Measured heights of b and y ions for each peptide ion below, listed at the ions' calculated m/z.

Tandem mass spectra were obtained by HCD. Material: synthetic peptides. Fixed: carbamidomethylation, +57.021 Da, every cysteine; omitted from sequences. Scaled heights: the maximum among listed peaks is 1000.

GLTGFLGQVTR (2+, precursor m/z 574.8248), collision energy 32
171.11:221 b2 | 175.12:66 y1 | 272.16:87 b3 | 276.17:89 y2 | 329.18:32 b4 |
337.20:16 y6++ | 375.24:63 y3 | 410.74:29 y7++ | 439.25:5 y8++ | 476.25:65 b5 |
489.77:29 y9++ | 503.29:91 y4 | 560.32:1000 y5 | 589.33:18 b6 | 646.36:4 b7 |
673.40:741 y6 | 820.47:278 y7 | 877.49:533 y8 | 978.54:331 y9

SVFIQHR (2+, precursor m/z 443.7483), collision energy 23
175.12:98 y1 | 187.11:312 b2 | 277.16:23 y4++ | 312.18:99 y2 | 334.18:201 b3 |
350.70:1000 y5++ | 400.23:57 y6++ | 440.24:421 y3 | 447.26:44 b4 | 553.32:260 y4 |
700.39:768 y5

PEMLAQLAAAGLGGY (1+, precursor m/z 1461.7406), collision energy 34
182.08:28 y1 | 227.10:608 b2 | 239.10:15 y2 | 296.12:38 y3 | 358.14:1000 b3 |
409.21:11 y4 | 471.23:537 b4 | 537.27:27 y6 | 542.26:493 b5 | 608.30:24 y7 |
670.32:540 b6 | 679.34:10 y8 | 783.41:222 b7 | 792.43:10 y9 | 854.44:149 b8 |
920.48:5 y10 | 925.48:85 b9 | 996.52:23 b10 | 1053.54:20 b11

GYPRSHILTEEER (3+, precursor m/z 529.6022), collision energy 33
175.12:284 y1 | 221.09:95 b2 | 304.16:268 y2 | 332.15:25 y5++ | 349.67:477 b6++ |
406.21:450 b7++ | 433.20:109 y3 | 445.23:46 y7++ | 462.76:221 b8++ | 513.28:81 b9++ |
513.76:32 y8++ | 562.25:210 y4 | 642.32:78 b11++ | 663.29:954 y5 | 683.86:1000 y11++ |
698.34:962 b6 | 776.38:840 y6 | 811.42:120 b7 | 889.46:90 y7

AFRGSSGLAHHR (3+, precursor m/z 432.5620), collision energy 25
175.12:930 y1 | 219.11:565 b2 | 225.12:1000 y3++ | 260.64:294 y4++ | 312.18:815 y2 |
449.24:766 y3 | 520.27:675 y4 | 663.32:718 b7 | 776.40:279 b8 | 847.44:784 b9 |
984.50:177 b10

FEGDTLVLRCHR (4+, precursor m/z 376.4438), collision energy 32
175.12:539 y1 | 277.12:157 b2 | 312.18:60 y2 | 314.66:39 y4++ | 334.14:48 b3 |
371.20:525 y5++ | 420.73:1000 y6++ | 449.17:40 b4 | 472.21:90 y3 | 477.28:240 y7++ |
527.80:64 y8++ | 550.21:40 b5 | 585.31:31 y9++

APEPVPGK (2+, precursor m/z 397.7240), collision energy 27
147.11:233 y1 | 169.10:228 b2 | 298.14:112 b3 | 301.19:757 y3 | 362.21:1000 y7++ |
494.26:40 b5 | 497.31:584 y5 | 626.35:141 y6